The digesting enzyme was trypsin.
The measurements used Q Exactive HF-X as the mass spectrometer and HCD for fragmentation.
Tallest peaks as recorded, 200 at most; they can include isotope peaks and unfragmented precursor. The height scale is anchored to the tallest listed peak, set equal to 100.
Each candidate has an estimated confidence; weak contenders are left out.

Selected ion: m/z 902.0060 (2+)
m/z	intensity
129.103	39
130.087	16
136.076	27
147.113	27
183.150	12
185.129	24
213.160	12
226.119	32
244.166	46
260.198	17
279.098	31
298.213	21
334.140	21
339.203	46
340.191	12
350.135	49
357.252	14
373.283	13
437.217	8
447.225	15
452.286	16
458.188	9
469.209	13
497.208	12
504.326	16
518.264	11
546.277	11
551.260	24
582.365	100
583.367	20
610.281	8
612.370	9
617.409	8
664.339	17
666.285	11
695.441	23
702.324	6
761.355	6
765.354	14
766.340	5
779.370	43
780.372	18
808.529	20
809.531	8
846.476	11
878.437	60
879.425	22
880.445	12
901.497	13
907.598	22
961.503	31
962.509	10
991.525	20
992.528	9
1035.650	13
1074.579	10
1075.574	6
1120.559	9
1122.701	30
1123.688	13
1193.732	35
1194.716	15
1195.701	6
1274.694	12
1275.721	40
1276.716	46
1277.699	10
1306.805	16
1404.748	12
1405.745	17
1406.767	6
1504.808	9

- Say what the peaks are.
  - y1, 147.113
- y2, 244.166
- y3, 357.252
- y5, 582.365
- y6, 695.441
- y7, 808.529
- y8, 907.598
- y9, 1035.650
- y10, 1122.701
- y11, 1193.732
- y12, 1306.805
- b2, 279.098
- b3, 350.135
- b4, 497.208
- b5, 610.281
- y1-H2O, 129.103
- y1-NH3, 130.087
- a4, 469.209
- int(DAF), 334.140
- int(LPQ), 339.203
- int(DAFL), 447.225
- int(ILPQ), 452.286
- Imm-Y, 136.076
- y5 iso1, 583.367
- y7 iso1, 809.531

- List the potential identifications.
  YDAFLASQVILPQIPK
Match confidence: 99%
Other possibilities: n/a

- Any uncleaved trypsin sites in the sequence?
  The peptide contains none.

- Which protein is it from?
  60S ribosomal protein L1, putative (PF3D7_1441200, Q8IL58), residues 106 to 121.

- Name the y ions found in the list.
  y1, y2, y3, y5, y6, y7, y8, y9, y10, y11 and y12.